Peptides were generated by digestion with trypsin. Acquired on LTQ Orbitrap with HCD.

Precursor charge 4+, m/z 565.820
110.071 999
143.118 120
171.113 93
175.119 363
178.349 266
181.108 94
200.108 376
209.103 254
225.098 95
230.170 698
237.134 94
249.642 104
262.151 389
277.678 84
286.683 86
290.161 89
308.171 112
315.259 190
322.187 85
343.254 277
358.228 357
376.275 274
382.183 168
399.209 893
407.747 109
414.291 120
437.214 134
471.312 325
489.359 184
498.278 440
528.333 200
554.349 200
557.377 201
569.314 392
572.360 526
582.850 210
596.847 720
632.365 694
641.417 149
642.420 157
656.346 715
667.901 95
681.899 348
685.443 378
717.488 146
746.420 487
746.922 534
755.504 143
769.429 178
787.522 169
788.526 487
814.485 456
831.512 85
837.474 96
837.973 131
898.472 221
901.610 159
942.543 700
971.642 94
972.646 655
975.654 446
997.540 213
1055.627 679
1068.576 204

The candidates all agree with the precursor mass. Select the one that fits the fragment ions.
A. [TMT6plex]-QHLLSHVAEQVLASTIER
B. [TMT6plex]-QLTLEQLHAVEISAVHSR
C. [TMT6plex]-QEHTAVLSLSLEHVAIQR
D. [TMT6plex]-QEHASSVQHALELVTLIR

B
Matched b and y ions stand at 2 for A, 23 for B, 3 for C and 3 for D.

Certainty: very strong, 99%
Annotation: 110.071 (H immonium), 143.118 (int(AV-CO)), 171.113 (int(AV)), 175.119 (y1), 181.108 (int(HA-CO)), 200.108 (y3++), 209.103 (int(HA)), 225.098 (int(HS)), 230.170 (intact tag), 237.134 (int(VH)), 249.642 (y4++), 262.151 (y2), 308.171 (int(HAV)), 322.187 (int(LHA)), 358.228 (b1), 382.183 (y3-NH3), 399.209 (y3), 437.214 (int(HAVE)), 471.312 (b2), 498.278 (y4), 554.349 (b3-H2O), 569.314 (y5), 572.360 (b3), 596.847 (b8++), 632.365 (b9++), 656.346 (y6), 681.899 (b10++), 685.443 (b4), 746.420 (b11++), 746.922 (b11++ iso1), 769.429 (y7), 814.485 (b5), 837.474 (b13-H2O++), 837.973 (b13-NH3++), 898.472 (y8), 942.543 (b6), 997.540 (y9), 1055.627 (b7), 1068.576 (y10)